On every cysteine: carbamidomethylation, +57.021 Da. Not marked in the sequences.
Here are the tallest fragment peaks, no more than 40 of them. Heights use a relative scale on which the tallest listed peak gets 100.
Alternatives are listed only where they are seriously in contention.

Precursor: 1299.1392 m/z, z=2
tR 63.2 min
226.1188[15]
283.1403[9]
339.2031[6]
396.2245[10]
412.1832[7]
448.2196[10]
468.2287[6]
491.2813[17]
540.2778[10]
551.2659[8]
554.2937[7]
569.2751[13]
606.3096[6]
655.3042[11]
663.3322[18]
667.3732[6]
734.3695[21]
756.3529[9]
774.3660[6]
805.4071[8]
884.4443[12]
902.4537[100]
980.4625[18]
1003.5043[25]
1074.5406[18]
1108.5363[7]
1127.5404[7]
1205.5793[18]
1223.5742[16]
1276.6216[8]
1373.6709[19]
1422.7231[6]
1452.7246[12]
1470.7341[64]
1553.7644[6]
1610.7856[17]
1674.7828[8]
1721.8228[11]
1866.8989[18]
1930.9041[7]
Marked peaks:
491.2813,y4
606.3096,y5
663.3322,y6
734.3695,y7
805.4071,y8
902.4537,y9
1003.5043,y10
1074.5406,y11
1205.5793,y12
1276.6216,y13
1373.6709,y14
1470.7341,y15
1674.7828,y17
1930.9041,y20
554.2937,b6
667.3732,b7
1127.5404,b12
884.4443,y9-H2O
1452.7246,y15-H2O
1553.7644,y16-CH4SO
1610.7856,y17-CH4SO
1866.8989,y20-CH4SO
226.1188,int PQ
283.1403,int GPQ
339.2031,int PQL
396.2245,int LGPQ
412.1832,int PAAGD
468.2287,int PPAMA
540.2778,int PAAGDK
569.2751,int PPAMAT
Sequence: ASLGPQLGAQGM[Oxidation]PPAMATPAAGDKDTK (65%); alternatively ASIGPQLGAQGM[Oxidation]PPAMATPAAGDKDTK (30%)
Leucine and isoleucine cannot be told apart here.

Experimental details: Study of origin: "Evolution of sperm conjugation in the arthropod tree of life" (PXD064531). Sample conditions: organism: Cuerna striata; material: spermatostyles (pooled from several males); extract: SDS-PAGE gel slice, in-gel tryptic digest; fraction: gel slice 3. The peptides come from proteins digested with trypsin. MS instrument: Orbitrap Fusion Lumos.